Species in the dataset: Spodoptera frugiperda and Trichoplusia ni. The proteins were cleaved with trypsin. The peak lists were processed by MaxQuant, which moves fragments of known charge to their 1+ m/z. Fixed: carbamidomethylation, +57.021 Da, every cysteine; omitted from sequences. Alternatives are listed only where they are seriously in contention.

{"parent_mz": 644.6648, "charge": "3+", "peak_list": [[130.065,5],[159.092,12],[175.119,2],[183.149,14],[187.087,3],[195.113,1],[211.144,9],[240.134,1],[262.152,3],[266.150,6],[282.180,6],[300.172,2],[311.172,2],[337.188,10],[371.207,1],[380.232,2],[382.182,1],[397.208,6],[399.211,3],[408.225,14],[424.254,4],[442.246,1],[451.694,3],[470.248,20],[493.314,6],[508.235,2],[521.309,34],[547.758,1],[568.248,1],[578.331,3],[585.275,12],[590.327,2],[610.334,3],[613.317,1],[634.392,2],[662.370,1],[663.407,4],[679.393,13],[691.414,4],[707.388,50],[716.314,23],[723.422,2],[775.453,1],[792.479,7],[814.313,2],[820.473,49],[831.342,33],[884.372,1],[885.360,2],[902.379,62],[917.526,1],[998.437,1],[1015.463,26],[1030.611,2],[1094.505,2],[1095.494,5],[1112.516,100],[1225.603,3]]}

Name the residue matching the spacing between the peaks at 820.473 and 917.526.
The difference is 97.053, which corresponds to proline (P), residue mass 97.053.

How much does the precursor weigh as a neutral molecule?
1930.973 Da = 3 × (m/z − 1.00728).

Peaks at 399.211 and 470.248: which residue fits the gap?
For a gap of 71.037, the match is alanine (A), with residue mass 71.037.

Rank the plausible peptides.
PPAAALWLPLADMDAHSR, secure

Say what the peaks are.
1112.516 -> y10; 902.379 -> y8; 707.388 -> b7; 820.473 -> b8; 521.309 -> b6; 831.342 -> y7; 1015.463 -> y9; 716.314 -> y6; 470.248 -> y4; 183.149 -> int. LP-CO; 408.225 -> b5; 679.393 -> a7; 585.275 -> y5; 159.092 -> W immonium; 337.188 -> b4; 211.144 -> int. LP; 792.479 -> a8; 493.314 -> a6; 397.208 -> int. PLAD; 266.150 -> b3; 282.180 -> int. PLA; 1095.494 -> y10-NH3; 424.254 -> int. PAAAL; 610.334 -> int. PAAALW; 399.211 -> y3; 1225.603 -> y11; 262.152 -> y2; 451.694 -> y8^2; 885.360 -> y8-NH3; 380.232 -> a5; 175.119 -> y1; 311.172 -> int. PAAA; 508.235 -> y9^2; 1094.505 -> y10-H2O; 1030.611 -> b10; 814.313 -> y7-NH3; 300.172 -> int. LW; 240.134 -> int. PAA; 442.246 -> int. AALW; 884.372 -> y8-H2O; 917.526 -> b9; 998.437 -> y9-NH3; 371.207 -> int. ALW; 382.182 -> y3-NH3; 195.113 -> b2; 547.758 -> y10-H2O^2; 568.248 -> y5-NH3

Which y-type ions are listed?
y1, y2, y3, y4, y5, y6, y7, y8, y9, y10 and y11.

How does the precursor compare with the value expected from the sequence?
By calculation the m/z is 644.6647, which means an error of +0.1 ppm.

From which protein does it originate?
WD repeat and HMG-box DNA-binding protein 1 (LOC113502160, A0A7E5WFA3, Trichoplusia ni), residues 605 to 622.

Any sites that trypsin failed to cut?
No, none.